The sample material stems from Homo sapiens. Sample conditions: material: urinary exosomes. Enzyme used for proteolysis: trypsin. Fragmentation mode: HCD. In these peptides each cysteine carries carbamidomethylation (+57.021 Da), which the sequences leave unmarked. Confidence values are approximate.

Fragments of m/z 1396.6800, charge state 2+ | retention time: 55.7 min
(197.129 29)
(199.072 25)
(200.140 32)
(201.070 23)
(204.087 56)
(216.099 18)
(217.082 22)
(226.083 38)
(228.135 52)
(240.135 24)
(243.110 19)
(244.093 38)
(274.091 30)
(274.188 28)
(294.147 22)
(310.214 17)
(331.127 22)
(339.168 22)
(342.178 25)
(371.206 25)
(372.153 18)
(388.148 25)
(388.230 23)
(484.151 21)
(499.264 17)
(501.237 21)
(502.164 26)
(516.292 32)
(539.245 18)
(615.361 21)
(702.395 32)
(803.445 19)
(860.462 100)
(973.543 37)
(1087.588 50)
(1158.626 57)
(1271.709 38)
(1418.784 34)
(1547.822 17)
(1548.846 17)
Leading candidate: MGSENLNEQLEEFLANIGTSVQNVR - near certain
PTMs: none | Mass error: +0.3 ppm | Matched intensity: 75% | Protein: DCC-interacting protein 13-alpha (APPL1, Q9UKG1) | Species: Homo sapiens | Neutral mass: 2791.345 Da
What each peak is:
| m/z | ion |
|---|---|
| 274.188 | y2 |
| 388.230 | y3 |
| 516.292 | y4 |
| 615.361 | y5 |
| 702.395 | y6 |
| 803.445 | y7 |
| 860.462 | y8 |
| 973.543 | y9 |
| 1087.588 | y10 |
| 1158.626 | y11 |
| 1271.709 | y12 |
| 1418.784 | y13 |
| 1547.822 | y14 |
| 371.206 | y3-NH3 |
| 499.264 | y4-NH3 |
| 502.164 | b5-NH3 |
| 199.072 | int(SE-H2O) |
| 200.140 | int(NL-CO) |
| 216.099 | int(EN-CO) |
| 217.082 | int(SE) |
| 226.083 | int(EN-H2O) |
| 228.135 | int(NL) |
| 243.110 | int(QN) |
| 244.093 | int(EN) |
| 331.127 | int(SEN) |
| 342.178 | int(NLN) |
| 372.153 | int(NEQ) |
| 388.148 | int(GSEN) |